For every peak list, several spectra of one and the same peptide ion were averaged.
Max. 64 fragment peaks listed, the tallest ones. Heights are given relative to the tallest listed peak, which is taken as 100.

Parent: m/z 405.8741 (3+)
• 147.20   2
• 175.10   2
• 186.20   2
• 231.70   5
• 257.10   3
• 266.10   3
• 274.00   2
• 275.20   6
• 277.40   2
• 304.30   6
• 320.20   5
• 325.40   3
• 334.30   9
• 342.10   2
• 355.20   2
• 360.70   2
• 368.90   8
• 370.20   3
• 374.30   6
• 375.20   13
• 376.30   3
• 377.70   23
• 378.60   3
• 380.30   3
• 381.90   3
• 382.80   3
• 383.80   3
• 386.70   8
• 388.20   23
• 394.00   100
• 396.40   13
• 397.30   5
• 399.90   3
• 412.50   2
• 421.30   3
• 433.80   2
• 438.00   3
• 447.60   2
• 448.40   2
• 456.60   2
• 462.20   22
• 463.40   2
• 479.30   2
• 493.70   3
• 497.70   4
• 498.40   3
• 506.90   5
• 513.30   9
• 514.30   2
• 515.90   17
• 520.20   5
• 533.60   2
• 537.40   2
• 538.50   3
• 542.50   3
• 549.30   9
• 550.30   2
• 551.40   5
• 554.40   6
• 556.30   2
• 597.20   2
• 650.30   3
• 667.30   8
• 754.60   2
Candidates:
1) NARPDLSSAER	almost certain, 99%
PTMs: none; Molecular formula: C48H82N18O19; Theoretical neutral mass: 1214.6004 Da; Share of listed intensity explained: 32%; Bond coverage: 8 of 10; Order not shown by the fragments: N1-A2, P4-D5
Peak annotations:
• 147.20   2 unassigned
• 175.10   2 y1
• 186.20   2 b2
• 231.70   5 unassigned
• 257.10   3 unassigned
• 266.10   3 unassigned
• 274.00   2 unassigned
• 275.20   6 unassigned
• 277.40   2 unassigned
• 304.30   6 y2
• 320.20   5 unassigned
• 325.40   3 unassigned
• 334.30   9 b6^2
• 342.10   2 b3
• 355.20   2 unassigned
• 360.70   2 unassigned
• 368.90   8 b7-H2O^2
• 370.20   3 unassigned
• 374.30   6 unassigned
• 375.20   13 y3
• 376.30   3 y3+i
• 377.70   23 b7^2
• 378.60   3 unassigned
• 380.30   3 unassigned
• 381.90   3 unassigned
• 382.80   3 unassigned
• 383.80   3 unassigned
• 386.70   8 unassigned
• 388.20   23 unassigned
• 394.00   100 unassigned
• 396.40   13 unassigned
• 397.30   5 unassigned
• 399.90   3 unassigned
• 412.50   2 unassigned
• 421.30   3 unassigned
• 433.80   2 unassigned
• 438.00   3 unassigned
• 447.60   2 unassigned
• 448.40   2 unassigned
• 456.60   2 unassigned
• 462.20   22 y4
• 463.40   2 y4+i
• 479.30   2 unassigned
• 493.70   3 unassigned
• 497.70   4 unassigned
• 498.40   3 unassigned
• 506.90   5 unassigned
• 513.30   9 unassigned
• 514.30   2 unassigned
• 515.90   17 y9^2
• 520.20   5 unassigned
• 533.60   2 unassigned
• 537.40   2 unassigned
• 538.50   3 unassigned
• 542.50   3 unassigned
• 549.30   9 y5
• 550.30   2 y5+i
• 551.40   5 unassigned
• 554.40   6 b5
• 556.30   2 unassigned
• 597.20   2 unassigned
• 650.30   3 unassigned
• 667.30   8 b6
• 754.60   2 unassigned

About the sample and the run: Species of origin: Schizosaccharomyces pombe. Peptide fragmentation: CID. MS2 resolution: low (0.5 m/z tolerance).